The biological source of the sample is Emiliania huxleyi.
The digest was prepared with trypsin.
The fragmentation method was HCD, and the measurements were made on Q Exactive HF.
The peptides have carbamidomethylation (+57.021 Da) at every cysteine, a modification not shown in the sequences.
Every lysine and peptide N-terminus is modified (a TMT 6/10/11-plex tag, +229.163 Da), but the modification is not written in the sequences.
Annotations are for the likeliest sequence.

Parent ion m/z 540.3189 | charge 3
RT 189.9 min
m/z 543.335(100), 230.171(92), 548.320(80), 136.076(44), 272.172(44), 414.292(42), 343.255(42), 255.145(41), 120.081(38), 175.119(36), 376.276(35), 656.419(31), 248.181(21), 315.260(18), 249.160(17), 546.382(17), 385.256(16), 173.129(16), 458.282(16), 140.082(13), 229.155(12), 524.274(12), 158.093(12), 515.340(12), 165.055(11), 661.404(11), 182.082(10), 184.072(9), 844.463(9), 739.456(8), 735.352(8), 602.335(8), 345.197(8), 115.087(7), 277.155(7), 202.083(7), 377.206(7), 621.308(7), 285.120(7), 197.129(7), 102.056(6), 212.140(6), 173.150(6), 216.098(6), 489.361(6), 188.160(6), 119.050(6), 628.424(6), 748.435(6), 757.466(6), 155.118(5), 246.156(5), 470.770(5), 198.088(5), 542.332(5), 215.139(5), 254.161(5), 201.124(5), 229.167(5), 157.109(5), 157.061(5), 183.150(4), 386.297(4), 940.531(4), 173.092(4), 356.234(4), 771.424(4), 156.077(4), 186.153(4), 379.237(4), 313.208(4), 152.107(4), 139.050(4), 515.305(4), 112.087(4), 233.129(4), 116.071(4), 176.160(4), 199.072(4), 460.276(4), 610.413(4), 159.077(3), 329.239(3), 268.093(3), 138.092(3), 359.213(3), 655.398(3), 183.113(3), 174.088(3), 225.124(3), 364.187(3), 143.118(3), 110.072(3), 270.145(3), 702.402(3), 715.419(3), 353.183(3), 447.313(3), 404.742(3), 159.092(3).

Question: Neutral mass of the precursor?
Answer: 1617.935 Da, which is the difference m/z − 1.00728 multiplied by 3.

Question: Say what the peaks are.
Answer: y1 = 175.119 | y2 = 272.172 | y3 = 385.256 | y4 = 548.320 | y5 = 661.404 | y6 = 748.435 | b1 = 343.255 | b2 = 414.292 | b3 = 543.335 | b4 = 656.419 | b5 = 757.466 | y1-H2O = 157.109 | y1-NH3 = 158.093 | y2-H2O = 254.161 | y2-NH3 = 255.145 | y7-H2O = 844.463 | b5-H2O = 739.456 | b7-H2O = 940.531 | a1 = 315.260 | a2 = 386.297 | a3 = 515.340 | a4 = 628.424 | int SI-CO = 173.129 | int NS-CO = 174.088 | int SI-H2O = 183.113 | int NS-H2O = 184.072 | int LT-H2O = 197.129 | int TN-H2O = 198.088 | int SI = 201.124 | int NS = 202.083 | int LT = 215.139 | int TN = 216.098 | int IY-CO = 249.160 | int IY = 277.155 | int SIY = 364.187 | E immonium = 102.056 | R-NH3 immonium = 112.087 | Y immonium = 136.076 | tag ion = 230.171

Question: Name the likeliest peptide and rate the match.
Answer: IAELTNSIYIPR
Confidence in the match: confident, 99%
Not ruled out: none close

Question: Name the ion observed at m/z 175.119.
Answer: The m/z 175.119 peak is y1, meaning the last residue (R), charge 1+.

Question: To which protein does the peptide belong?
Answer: H(+)-transporting two-sector ATPase (ATPVA, R1FNW2), residues 99 to 110; number of other genes with the same peptide: 1.

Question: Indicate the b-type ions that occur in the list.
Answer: b1, b2, b3, b4 and b5.